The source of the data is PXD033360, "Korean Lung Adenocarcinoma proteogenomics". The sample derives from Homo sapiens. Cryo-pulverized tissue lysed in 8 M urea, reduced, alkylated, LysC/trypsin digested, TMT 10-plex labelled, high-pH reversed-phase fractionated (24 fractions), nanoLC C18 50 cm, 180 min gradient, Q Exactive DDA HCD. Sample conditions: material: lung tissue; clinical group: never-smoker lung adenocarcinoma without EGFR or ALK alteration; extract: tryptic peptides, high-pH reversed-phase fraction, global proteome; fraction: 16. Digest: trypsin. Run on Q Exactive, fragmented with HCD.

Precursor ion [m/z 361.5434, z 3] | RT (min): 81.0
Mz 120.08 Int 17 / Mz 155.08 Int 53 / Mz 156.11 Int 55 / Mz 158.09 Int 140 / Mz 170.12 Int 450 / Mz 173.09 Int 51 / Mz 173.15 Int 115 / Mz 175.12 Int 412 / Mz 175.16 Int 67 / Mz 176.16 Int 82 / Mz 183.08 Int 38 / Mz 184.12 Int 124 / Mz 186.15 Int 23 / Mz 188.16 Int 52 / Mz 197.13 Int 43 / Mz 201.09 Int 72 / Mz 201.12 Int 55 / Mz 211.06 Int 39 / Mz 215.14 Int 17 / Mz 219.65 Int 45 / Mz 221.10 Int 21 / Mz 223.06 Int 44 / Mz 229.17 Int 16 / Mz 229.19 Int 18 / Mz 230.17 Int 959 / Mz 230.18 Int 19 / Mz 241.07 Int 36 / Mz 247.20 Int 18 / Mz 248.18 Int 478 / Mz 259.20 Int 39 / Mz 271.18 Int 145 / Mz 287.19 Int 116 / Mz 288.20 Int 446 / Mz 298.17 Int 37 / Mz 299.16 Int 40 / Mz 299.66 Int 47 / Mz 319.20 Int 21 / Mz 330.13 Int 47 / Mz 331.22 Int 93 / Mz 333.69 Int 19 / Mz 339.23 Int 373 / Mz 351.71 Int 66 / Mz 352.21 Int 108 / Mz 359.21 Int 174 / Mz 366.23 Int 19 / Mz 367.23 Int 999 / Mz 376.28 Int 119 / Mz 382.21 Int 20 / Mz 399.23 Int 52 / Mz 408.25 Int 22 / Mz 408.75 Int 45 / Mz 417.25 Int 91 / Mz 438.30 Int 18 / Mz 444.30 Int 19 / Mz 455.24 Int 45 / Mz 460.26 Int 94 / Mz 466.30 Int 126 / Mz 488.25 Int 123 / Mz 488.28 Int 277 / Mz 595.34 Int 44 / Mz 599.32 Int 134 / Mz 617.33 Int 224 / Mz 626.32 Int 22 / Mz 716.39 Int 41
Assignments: 367.23 b1; 230.17 intact tag; 288.20 y2; 175.12 y1; 339.23 a1; 488.28 y4; 617.33 y5; 271.18 y2-NH3; 158.09 y1-NH3; 599.32 y5-H2O; 466.30 b2; 184.12 b1²⁺; 417.25 y3; 201.09 EA internal; 399.23 y3-H2O; 173.09 EA-CO internal; 330.13 EAE internal; 595.34 b3; 716.39 y6; 183.08 EA-H2O internal; 298.17 b3²⁺; 333.69 b4²⁺; 438.30 a2
ID: [TMT6plex]-HVEAELR
Match probability: 99%
Monoisotopic mass: 1081.6083 Da
Precursor error: +0.1 ppm
Backbone bonds with an ion: 6 of 6
From protein: Protein phosphatase 1 regulatory subunit 21 (PPP1R21, Q6ZMI0)
Position in protein: 135-141
Neutral mass: 1081.608 Da
Residues the ladder does not order: none